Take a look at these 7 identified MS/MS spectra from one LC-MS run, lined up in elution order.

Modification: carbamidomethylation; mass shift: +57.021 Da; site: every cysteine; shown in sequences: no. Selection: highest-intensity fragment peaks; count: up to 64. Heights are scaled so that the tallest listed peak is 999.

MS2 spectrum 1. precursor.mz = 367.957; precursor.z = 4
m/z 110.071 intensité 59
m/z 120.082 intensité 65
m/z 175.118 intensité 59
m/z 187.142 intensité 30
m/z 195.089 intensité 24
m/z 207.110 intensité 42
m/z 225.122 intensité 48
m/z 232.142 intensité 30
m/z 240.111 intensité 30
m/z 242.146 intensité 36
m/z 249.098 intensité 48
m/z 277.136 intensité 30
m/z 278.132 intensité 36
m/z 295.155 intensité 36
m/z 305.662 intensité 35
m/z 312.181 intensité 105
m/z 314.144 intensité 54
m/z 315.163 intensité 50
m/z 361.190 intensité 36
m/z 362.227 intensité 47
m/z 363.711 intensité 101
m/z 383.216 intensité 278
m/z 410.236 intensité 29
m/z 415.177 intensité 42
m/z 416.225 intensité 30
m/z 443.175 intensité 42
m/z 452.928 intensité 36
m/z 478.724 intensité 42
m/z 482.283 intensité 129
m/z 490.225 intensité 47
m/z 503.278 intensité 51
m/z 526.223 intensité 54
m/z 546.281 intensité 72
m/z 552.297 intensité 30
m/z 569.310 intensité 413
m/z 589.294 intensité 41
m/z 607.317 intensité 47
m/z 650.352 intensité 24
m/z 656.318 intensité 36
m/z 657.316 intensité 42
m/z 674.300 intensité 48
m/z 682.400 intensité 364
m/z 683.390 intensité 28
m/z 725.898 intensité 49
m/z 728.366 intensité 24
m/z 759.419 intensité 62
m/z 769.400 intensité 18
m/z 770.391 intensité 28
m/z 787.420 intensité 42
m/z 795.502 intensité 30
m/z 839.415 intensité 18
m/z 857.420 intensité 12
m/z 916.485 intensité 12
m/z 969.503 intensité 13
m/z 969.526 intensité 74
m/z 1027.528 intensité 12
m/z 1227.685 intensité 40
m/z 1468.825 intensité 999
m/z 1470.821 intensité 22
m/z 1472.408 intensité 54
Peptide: IQHGHTIISVAHR - 99%
Fragment matches:
m/z 110.071: imm(H)
m/z 175.118: y1
m/z 195.089: int HG
m/z 225.122: b2-NH3
m/z 242.146: b2
m/z 295.155: y2-NH3
m/z 312.181: y2
m/z 361.190: b3-H2O
m/z 363.711: prec-NH3(4+)
m/z 383.216: y3
m/z 482.283: y4
m/z 552.297: y5-NH3
m/z 569.310: y5
m/z 656.318: b6-H2O
m/z 657.316: b6-NH3
m/z 682.400: y6
m/z 759.419: a7
m/z 769.400: b7-H2O
m/z 770.391: b7-NH3
m/z 787.420: b7
m/z 795.502: y7
m/z 969.526: b9-H2O
m/z 1227.685: y11
m/z 1468.825: prec

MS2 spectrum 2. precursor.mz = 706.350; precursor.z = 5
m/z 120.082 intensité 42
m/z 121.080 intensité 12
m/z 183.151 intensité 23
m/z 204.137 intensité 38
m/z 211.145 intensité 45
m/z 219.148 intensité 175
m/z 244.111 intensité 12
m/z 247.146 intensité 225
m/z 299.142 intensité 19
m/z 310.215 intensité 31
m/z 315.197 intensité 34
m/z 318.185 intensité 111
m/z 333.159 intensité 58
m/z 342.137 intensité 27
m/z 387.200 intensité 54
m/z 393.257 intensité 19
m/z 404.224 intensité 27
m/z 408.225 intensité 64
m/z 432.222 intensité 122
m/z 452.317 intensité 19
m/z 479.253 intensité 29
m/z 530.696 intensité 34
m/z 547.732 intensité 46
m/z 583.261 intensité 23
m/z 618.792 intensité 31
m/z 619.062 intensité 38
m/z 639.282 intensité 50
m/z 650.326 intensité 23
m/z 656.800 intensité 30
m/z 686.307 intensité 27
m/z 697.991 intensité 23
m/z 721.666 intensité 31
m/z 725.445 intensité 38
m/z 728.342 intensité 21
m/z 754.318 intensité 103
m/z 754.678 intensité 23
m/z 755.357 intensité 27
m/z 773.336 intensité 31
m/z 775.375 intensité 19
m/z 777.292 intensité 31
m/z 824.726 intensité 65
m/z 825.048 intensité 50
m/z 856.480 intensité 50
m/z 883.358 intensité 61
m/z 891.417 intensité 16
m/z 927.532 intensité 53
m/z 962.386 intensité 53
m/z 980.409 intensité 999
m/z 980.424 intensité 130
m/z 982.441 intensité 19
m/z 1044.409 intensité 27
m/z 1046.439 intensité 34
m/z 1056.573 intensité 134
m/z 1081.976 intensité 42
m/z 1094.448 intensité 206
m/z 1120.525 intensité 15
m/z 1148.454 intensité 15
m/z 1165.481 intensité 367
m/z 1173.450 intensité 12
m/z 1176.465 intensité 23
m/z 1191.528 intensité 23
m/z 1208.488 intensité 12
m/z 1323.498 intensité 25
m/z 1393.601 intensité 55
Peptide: KIPIVSSMAEPLVAGPDEKGETSAESEHDAHPAK - 90%
Fragment matches:
m/z 315.197: y3
m/z 452.317: b4
m/z 697.991: y20(3+)
m/z 721.666: y21(3+)
m/z 725.445: b7
m/z 754.678: y22(3+)
m/z 775.375: y7
m/z 824.726: y24(3+)
m/z 825.048: y24(3+)+i
m/z 856.480: b8
m/z 891.417: y26(3+)
m/z 927.532: b9
m/z 1046.439: y20(2+)
m/z 1056.573: b10
m/z 1081.976: y21(2+)
m/z 1120.525: y10
m/z 1191.528: y11
m/z 1393.601: y27-NH3(2+)

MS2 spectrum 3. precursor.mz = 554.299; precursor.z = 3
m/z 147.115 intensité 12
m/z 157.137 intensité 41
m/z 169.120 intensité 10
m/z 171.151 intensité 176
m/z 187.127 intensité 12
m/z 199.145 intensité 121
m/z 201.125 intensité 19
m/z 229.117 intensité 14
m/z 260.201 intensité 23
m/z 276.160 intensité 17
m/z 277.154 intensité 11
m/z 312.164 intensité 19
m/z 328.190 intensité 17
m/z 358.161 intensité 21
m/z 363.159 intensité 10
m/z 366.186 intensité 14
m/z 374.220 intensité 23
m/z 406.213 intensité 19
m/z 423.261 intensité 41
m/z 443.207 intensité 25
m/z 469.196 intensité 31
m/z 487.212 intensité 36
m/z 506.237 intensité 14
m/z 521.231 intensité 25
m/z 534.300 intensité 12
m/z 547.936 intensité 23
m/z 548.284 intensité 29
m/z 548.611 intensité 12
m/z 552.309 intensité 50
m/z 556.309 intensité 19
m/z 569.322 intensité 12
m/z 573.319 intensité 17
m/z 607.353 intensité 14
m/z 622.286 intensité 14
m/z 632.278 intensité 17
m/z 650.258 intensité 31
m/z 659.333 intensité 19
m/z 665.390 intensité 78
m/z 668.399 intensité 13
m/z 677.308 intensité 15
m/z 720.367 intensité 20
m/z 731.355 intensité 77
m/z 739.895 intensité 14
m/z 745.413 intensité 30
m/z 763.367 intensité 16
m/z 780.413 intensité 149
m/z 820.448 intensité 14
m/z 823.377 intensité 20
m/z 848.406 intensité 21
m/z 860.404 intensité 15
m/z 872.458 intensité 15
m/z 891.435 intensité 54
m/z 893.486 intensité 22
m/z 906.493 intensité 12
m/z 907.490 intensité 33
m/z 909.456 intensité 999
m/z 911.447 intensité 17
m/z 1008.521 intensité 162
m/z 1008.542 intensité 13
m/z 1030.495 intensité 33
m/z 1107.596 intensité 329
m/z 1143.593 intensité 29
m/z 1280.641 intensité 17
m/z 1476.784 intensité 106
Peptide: ALPVHLGLEPQTEEK - 90%
Fragment matches:
m/z 147.115: y1
m/z 157.137: a2
m/z 276.160: y2
m/z 366.186: y6(2+)
m/z 506.237: y4
m/z 548.284: prec-H2O(3+)
m/z 548.611: prec-NH3(3+)
m/z 569.322: b11-H2O(2+)
m/z 731.355: y6
m/z 860.404: y7
m/z 1030.495: y9
m/z 1143.593: y10
m/z 1280.641: y11
m/z 1476.784: y13

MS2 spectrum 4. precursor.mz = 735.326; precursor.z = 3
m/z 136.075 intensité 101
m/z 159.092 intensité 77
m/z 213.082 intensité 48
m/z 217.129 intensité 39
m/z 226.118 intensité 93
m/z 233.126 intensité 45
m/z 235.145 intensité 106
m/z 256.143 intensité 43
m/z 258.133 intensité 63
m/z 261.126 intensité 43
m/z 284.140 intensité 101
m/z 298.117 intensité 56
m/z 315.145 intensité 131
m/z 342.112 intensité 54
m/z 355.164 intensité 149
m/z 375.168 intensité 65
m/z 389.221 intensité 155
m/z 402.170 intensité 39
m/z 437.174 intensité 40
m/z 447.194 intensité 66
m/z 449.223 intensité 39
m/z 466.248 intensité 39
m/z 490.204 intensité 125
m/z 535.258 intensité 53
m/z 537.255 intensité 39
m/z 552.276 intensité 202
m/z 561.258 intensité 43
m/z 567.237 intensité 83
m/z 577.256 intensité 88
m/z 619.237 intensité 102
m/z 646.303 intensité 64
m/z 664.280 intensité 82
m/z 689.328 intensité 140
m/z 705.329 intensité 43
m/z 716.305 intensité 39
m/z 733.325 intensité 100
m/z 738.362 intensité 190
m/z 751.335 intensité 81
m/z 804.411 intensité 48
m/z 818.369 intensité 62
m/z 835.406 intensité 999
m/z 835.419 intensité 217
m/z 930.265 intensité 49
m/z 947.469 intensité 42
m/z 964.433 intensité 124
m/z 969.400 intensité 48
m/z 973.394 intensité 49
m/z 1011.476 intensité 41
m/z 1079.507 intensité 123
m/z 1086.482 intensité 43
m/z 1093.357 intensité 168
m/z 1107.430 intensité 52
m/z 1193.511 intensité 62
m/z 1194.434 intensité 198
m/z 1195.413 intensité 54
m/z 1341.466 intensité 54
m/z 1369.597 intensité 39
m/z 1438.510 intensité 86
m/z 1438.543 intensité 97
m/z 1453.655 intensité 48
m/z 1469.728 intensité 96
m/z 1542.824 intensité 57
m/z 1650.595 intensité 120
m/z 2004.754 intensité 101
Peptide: YVWQSSPYNDEPWYNQK - 99%
Fragment matches:
m/z 136.075: imm(Y)
m/z 159.092: imm(W)
m/z 233.126: int PY-CO
m/z 235.145: a2
m/z 256.143: int PW-CO
m/z 261.126: int PY
m/z 284.140: int PW
m/z 315.145: int WQ
m/z 375.168: int PYN
m/z 389.221: y3
m/z 449.223: b3
m/z 490.204: int PYND
m/z 535.258: y4-NH3
m/z 552.276: y4
m/z 577.256: b4
m/z 619.237: int PYNDE
m/z 646.303: b5-H2O
m/z 733.325: b6-H2O
m/z 738.362: y5
m/z 751.335: b6
m/z 818.369: y6-NH3
m/z 835.406: y6
m/z 947.469: y7-NH3
m/z 964.433: y7
m/z 1011.476: b8
m/z 1079.507: y8
m/z 1193.511: y9
m/z 1369.597: b11
m/z 1453.655: y11

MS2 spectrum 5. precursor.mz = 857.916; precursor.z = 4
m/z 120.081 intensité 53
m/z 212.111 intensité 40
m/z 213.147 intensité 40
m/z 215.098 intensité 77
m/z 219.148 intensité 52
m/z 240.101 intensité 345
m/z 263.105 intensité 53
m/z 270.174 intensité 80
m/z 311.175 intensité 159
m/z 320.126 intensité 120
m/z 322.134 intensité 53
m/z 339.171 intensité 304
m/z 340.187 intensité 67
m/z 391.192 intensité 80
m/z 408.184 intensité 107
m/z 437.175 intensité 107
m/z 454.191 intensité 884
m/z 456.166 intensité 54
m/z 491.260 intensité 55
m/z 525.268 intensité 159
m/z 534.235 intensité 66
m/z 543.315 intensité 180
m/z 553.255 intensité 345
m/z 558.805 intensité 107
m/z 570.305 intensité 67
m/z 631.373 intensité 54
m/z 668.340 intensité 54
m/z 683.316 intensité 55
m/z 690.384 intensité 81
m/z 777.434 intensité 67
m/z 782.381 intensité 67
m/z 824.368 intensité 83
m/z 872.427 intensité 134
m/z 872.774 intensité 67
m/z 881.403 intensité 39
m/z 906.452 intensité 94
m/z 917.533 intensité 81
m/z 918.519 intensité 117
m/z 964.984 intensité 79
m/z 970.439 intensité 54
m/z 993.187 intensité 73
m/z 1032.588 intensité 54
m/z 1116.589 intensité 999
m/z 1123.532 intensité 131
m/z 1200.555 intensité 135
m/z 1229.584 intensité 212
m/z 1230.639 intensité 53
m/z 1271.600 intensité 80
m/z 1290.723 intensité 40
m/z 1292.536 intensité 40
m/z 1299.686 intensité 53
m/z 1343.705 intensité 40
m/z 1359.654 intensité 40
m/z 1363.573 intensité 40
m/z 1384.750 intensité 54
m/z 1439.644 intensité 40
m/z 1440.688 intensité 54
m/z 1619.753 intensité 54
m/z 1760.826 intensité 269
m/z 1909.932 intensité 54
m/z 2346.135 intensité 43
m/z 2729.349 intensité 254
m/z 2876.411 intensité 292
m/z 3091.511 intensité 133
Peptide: [-17.0265]-QQVDVFDGVLVCTGHHTDAHLPLESFPGIEK - 90%
Fragment matches:
m/z 120.081: imm(F)
m/z 212.111: a2
m/z 240.101: b2
m/z 263.105: int FD
m/z 311.175: a3
m/z 320.126: int FDG
m/z 322.134: b3-NH3
m/z 339.171: b3
m/z 340.187: int PLE
m/z 437.175: b4-NH3
m/z 454.191: b4
m/z 456.166: int CTGH
m/z 525.268: a5
m/z 543.315: y5
m/z 553.255: b5
m/z 558.805: y10(2+)
m/z 683.316: b6-NH3
m/z 690.384: y6
m/z 777.434: y7
m/z 782.381: y21(3+)
m/z 906.452: y8
m/z 1116.589: y10
m/z 1123.532: y20(2+)
m/z 1229.584: y22(2+)
m/z 1909.932: y17-H2O
m/z 2729.349: y25
m/z 2876.411: y26

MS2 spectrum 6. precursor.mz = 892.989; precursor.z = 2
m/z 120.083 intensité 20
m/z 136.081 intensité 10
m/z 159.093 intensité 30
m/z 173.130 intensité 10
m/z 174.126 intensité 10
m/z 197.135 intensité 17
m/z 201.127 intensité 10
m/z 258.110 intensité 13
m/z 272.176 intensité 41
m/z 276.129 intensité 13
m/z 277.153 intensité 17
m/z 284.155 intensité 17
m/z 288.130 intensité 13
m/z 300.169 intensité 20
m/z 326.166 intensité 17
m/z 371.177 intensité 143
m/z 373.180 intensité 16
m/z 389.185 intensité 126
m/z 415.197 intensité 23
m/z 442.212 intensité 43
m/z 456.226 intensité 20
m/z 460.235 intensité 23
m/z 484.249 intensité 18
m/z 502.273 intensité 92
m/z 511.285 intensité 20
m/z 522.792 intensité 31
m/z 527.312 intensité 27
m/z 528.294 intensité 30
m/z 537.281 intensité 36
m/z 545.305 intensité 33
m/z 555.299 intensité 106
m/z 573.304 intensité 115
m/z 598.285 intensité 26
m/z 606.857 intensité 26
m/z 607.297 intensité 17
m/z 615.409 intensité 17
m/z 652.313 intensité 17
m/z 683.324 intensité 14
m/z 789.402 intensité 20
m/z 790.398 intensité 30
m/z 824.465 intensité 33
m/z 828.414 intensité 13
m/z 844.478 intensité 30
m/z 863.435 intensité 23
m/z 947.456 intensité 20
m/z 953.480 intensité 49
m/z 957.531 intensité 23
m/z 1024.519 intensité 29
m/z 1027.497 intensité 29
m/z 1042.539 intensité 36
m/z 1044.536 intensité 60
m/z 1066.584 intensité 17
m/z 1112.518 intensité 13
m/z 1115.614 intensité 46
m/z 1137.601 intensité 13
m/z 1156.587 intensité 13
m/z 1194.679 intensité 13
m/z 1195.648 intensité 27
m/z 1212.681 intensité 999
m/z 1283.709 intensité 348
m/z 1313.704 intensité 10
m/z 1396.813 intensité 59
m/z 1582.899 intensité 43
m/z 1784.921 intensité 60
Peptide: TTWIAPGTLNDLLELK - 99%
Fragment matches:
m/z 159.093: imm(W)
m/z 272.176: int WI-CO
m/z 288.130: int TW
m/z 300.169: int WI
m/z 371.177: b3-H2O
m/z 389.185: b3
m/z 484.249: b4-H2O
m/z 502.273: b4
m/z 545.305: a5
m/z 555.299: b5-H2O
m/z 573.304: b5
m/z 598.285: int PGTLND
m/z 606.857: y11(2+)
m/z 615.409: y5
m/z 828.414: b8
m/z 844.478: y7
m/z 957.531: y8
m/z 1115.614: y10
m/z 1194.679: y11-H2O
m/z 1195.648: y11-NH3
m/z 1212.681: y11
m/z 1283.709: b12
m/z 1396.813: y13
m/z 1582.899: y14

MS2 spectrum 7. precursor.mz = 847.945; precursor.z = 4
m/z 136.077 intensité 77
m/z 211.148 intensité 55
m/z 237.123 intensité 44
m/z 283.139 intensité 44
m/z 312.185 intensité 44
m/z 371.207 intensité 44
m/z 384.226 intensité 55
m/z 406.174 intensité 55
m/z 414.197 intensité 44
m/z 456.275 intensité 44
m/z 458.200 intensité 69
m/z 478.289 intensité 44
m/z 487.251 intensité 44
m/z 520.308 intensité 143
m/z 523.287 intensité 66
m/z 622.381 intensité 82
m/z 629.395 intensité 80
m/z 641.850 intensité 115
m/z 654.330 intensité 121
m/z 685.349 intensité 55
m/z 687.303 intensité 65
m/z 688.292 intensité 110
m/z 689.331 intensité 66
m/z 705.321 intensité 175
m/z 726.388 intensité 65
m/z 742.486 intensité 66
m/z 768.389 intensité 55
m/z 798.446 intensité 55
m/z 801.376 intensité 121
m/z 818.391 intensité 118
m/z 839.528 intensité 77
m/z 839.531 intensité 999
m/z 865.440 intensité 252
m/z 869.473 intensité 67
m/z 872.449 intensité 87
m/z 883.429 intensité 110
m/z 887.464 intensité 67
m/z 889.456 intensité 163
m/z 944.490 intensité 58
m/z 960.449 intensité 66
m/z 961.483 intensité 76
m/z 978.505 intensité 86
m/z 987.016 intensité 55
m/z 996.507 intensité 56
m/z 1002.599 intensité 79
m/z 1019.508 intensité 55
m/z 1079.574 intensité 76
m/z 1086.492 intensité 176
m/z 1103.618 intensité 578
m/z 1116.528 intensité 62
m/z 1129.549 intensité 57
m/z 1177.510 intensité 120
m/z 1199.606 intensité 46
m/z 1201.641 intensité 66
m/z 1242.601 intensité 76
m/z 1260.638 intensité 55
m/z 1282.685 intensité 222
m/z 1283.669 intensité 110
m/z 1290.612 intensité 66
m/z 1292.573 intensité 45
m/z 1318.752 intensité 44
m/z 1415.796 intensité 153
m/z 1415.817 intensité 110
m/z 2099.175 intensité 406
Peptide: EAYQNVLAAGCIPLTLGGDQTITYPILQAVAK - 90%
Fragment matches:
m/z 136.077: imm(Y)
m/z 312.185: int PLT
m/z 406.174: int YQN
m/z 622.381: int PILQAV
m/z 629.395: y6
m/z 687.303: b6-H2O
m/z 688.292: b6-NH3
m/z 705.321: b6
m/z 742.486: y7
m/z 801.376: b7-NH3
m/z 818.391: b7
m/z 839.531: y8
m/z 889.456: b8
m/z 960.449: b9
m/z 1002.599: y9
m/z 1103.618: y10
m/z 1177.510: b11
m/z 1290.612: b12
m/z 2099.175: y20

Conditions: Protein cleavage by trypsin.